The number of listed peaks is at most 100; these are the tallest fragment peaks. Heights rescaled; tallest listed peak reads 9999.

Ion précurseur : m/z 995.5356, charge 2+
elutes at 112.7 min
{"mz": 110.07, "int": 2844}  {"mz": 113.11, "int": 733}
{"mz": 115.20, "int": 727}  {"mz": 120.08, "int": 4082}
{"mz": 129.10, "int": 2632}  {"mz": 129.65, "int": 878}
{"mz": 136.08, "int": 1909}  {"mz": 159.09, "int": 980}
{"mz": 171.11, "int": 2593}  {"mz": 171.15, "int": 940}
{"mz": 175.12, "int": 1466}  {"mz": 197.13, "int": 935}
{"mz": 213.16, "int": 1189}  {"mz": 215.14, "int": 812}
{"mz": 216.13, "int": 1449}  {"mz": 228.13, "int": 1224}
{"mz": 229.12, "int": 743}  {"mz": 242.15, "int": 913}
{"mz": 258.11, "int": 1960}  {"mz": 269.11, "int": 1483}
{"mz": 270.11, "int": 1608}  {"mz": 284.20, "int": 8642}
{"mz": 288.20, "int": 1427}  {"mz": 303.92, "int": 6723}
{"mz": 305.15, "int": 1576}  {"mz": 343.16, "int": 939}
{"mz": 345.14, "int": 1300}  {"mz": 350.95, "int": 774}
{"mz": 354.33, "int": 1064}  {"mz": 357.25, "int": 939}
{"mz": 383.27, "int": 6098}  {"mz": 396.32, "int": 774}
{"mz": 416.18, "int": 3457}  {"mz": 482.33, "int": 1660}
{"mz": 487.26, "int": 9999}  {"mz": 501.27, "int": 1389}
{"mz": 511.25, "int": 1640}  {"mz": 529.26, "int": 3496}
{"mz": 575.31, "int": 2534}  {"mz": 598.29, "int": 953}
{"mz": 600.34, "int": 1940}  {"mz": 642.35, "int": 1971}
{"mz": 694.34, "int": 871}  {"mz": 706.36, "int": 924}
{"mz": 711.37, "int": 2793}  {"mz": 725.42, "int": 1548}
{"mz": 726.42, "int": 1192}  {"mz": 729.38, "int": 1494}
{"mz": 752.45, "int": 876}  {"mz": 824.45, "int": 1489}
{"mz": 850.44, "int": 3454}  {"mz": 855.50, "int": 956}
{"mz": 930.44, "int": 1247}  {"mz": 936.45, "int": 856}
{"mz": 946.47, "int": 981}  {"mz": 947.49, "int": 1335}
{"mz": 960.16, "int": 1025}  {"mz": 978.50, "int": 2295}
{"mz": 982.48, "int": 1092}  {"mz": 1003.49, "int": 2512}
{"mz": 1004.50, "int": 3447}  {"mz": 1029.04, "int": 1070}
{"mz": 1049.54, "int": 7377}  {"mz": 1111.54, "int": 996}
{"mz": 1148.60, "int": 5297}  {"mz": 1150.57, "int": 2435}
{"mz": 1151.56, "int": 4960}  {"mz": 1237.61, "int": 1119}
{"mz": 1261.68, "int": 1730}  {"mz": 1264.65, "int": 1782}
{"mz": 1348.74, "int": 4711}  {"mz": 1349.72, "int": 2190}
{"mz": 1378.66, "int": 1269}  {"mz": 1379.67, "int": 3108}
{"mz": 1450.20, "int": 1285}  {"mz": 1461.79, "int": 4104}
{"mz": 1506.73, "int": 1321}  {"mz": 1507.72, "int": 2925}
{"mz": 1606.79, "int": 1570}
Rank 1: ASEQILSLVAQFQNNSKL - confident, 99%
Elemental formula: C87H144N24O29
Precursor error: +1.8 ppm
Explained intensity: 38%
Cleavages seen: 9 of 17
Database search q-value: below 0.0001
Species: Mus musculus
Measured neutral mass: 1989.057 Da
Residues whose order the peaks leave open: A1-Q4, F12-Q13, N14-L18
Explained peaks:
- internal-LVA, 284.20
- y9+, 1049.54
- y10+, 1148.60
- y12+, 1348.74
- y13+, 1461.79
- F immonium, 120.08
- b5+, 529.26
- b4+, 416.18
- y7+, 850.44
- b7-H2O+, 711.37
- y5+, 575.31
- y8+, 978.50
- b6+, 642.35
- y11+, 1261.68
- b5-H2O+, 511.25
- b3-H2O+, 270.11
- b7+, 729.38
- b8-H2O+, 824.45
- a5+, 501.27
- internal-SEQ, 345.14

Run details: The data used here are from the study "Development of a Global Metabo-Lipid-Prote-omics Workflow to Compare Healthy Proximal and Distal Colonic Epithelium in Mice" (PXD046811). Sample: Mus musculus. Conditions of this sample: genotype: wild type; health: healthy. Protease for the digest: trypsin. Instrument used: Q Exactive HF-X. Fragmentation used: HCD.